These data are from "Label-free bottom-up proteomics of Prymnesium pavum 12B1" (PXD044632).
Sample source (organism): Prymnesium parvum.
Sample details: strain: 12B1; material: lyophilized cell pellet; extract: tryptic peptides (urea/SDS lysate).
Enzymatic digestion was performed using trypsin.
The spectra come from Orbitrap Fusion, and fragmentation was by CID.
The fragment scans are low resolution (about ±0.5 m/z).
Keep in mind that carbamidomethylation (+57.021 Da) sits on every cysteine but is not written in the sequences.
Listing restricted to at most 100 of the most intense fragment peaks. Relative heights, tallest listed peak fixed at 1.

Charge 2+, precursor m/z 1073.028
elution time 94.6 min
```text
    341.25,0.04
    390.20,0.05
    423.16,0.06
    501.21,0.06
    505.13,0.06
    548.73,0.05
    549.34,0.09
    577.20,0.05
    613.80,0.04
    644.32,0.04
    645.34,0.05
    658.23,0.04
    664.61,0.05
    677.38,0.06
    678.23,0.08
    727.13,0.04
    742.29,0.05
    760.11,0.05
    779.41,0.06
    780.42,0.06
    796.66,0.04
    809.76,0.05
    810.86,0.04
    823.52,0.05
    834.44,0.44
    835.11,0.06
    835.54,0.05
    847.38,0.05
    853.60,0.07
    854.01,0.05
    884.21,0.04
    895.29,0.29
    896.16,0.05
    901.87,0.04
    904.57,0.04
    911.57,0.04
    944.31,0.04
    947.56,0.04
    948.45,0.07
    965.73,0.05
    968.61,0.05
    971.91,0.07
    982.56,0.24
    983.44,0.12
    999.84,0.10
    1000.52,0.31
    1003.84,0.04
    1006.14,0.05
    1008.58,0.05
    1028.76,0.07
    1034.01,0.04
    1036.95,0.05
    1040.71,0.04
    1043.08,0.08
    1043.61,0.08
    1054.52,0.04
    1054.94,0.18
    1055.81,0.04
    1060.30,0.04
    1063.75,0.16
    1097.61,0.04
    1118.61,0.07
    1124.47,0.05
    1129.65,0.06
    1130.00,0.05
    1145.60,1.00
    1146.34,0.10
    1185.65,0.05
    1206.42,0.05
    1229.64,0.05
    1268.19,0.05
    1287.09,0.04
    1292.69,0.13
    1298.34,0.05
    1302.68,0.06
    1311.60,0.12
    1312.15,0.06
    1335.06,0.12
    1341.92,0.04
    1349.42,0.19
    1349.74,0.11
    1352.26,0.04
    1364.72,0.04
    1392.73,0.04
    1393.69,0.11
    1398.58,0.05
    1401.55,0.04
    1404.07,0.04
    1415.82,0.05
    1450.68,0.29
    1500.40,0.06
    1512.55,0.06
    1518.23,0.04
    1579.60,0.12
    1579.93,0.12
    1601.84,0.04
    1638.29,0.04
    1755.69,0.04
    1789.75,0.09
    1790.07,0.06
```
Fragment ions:
| m/z | ion |
|---|---|
| 390.20 | y4 |
| 834.44 | y8 |
| 947.56 | y9 |
| 1145.60 | y11 |
| 1292.69 | y12 |
| 1349.42 | y13 |
| 1450.68 | y14 |
| 1579.60 | y15 |
| 1789.75 | y17 |
| 895.29 | y17^2+ |
| 853.60 | b9 |
| 1000.52 | b10 |
| 1097.61 | b11 |
| 1311.60 | b13 |
| 501.21 | y5-NH3 |
| 549.34 | b6-NH3 |
| 677.38 | b7-H2O |
| 678.23 | b7-NH3 |
| 779.41 | b8-NH3 |
| 982.56 | b10-H2O |
| 1063.75 | precursor-H2O^2+ |
| 983.44 | b10-H2O 13C |
Assignment: ALGNPLETGFPTISNDQSGAR, probability 99%
Matched intensity: 48%
Backbone bonds with an ion: 10 of 20
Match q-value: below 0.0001
Precursor neutral mass: 2144.041 Da